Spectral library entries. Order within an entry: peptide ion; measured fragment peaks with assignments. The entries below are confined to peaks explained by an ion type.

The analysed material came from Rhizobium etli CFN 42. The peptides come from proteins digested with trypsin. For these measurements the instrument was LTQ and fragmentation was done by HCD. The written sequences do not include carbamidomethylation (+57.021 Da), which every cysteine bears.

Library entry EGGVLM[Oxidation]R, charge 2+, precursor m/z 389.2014
{112.088, 25} = imm R-17
{157.109, 18} = y1-18
{158.093, 79} = y1-17
{159.077, 21} = a2
{169.062, 144} = b2-18
{175.120, 1000} = y1
{187.073, 17} = b2
{214.120, 13} = GGV internal
{235.659, 13} = y4-64^2+
{244.094, 21} = b3
{258.157, 204} = y2-64
{267.658, 33} = y4^2+
{322.156, 255} = y2
{325.152, 85} = b4-18
{371.242, 667} = y3-64
{418.214, 16} = y3-17
{435.241, 600} = y3
{470.311, 55} = y4-64
{527.333, 129} = y5-64
{534.310, 41} = y4
{584.354, 95} = y6-64
{591.331, 64} = y5
{648.353, 38} = y6
ID confidence: 0.99

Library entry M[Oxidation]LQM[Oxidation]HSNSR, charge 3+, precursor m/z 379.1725
{110.072, 501} = imm H
{112.087, 50} = imm R-17
{158.093, 57} = y1-17
{175.120, 292} = y1
{197.129, 50} = b2-64
{232.119, 39} = y4^2+
{233.133, 218} = a2
{245.125, 54} = y2-17
{262.152, 219} = y2
{291.641, 136} = y5-18^2+
{300.648, 248} = y5^2+
{325.189, 61} = b3-64
{342.166, 154} = y6-64^2+
{357.840, 165} = precursor-64^3+
{359.168, 57} = y3-17
{374.165, 163} = y6^2+
{376.196, 343} = y3
{429.191, 166} = y7-18^2+
{429.682, 281} = y7-17^2+
{445.219, 129} = y4-18
{462.737, 61} = y8-64^2+
{463.228, 1000} = y4
{494.737, 53} = y8^2+
{582.277, 68} = y5-18
{600.287, 461} = y5
{683.327, 124} = y6-64
{747.322, 63} = y6
ID confidence: 0.99

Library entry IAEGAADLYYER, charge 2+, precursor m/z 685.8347
{136.076, 75} = imm Y
{157.134, 592} = a2
{175.120, 451} = y1
{185.129, 603} = b2
{258.110, 212} = AEG internal
{300.158, 55} = ADL internal
{304.163, 84} = y2
{314.173, 88} = b3
{329.147, 178} = AEGA internal
{467.227, 215} = y3
{630.290, 344} = y4
{743.375, 518} = y5
{858.401, 553} = y6
{929.438, 665} = y7
{1000.477, 301} = y8
{1057.499, 1000} = y9
{1168.532, 84} = y10-18
{1186.543, 838} = y10
{1257.580, 454} = y11
ID confidence: 0.99

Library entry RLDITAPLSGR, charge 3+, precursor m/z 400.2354
{112.087, 63} = imm R-17
{157.109, 24} = y1-18
{158.093, 119} = y1-17
{175.120, 478} = y1
{215.115, 54} = y2-17
{232.141, 61} = y2
{265.160, 474} = y5^2+
{280.167, 26} = PLS-18 internal
{291.175, 177} = b5-18^2+
{298.177, 92} = PLS internal
{302.148, 68} = y3-17
{319.174, 506} = y3
{368.194, 30} = b3-17
{385.221, 681} = b3
{432.259, 526} = y4
{498.305, 245} = b4
{511.302, 44} = y5-18
{512.286, 55} = y5-17
{529.311, 1000} = y5
{571.359, 63} = a5
{581.343, 533} = b5-18
{599.354, 258} = b5
{642.396, 300} = a6
{670.391, 282} = b6
{701.393, 25} = y7
ID confidence: 0.99